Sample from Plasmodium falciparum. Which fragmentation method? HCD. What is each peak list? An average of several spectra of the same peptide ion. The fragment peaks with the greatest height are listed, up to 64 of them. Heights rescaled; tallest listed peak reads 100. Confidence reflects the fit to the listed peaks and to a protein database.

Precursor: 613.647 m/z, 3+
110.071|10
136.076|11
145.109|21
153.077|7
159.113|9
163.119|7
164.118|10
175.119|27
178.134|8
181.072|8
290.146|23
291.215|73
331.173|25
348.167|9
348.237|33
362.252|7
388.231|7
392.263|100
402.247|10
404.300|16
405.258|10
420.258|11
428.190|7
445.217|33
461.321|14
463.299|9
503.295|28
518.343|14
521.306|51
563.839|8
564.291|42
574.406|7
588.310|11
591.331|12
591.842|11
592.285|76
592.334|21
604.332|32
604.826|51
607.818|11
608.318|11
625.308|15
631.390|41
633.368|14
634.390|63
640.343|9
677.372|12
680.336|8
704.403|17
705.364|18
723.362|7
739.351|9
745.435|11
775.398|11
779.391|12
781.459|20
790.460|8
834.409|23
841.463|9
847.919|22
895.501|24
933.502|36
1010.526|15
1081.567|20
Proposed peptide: [iTRAQ4plex]-HVEDNFYIK[iTRAQ4plex]DDR
Conf.: very likely
Modifications: an iTRAQ 4-plex tag on the N-terminus and an iTRAQ 4-plex tag on K9
Formula: C76[13C]6H123N21[15N]2O25
Matched intensity: 14%
Order taken from the database: V2-D4, F6-Y7, K9-D10
Peak identities:
  175.119 y_1
  290.146 y_2
  677.372 y_4
  790.460 y_5
  607.818 y_8++
  779.391 y_11++
  625.308 b_4
  739.351 b_5
  775.398 b_10++
  110.071 immonium H
  136.076 immonium Y
  145.109 intact tag
  608.318 y_8++ 13C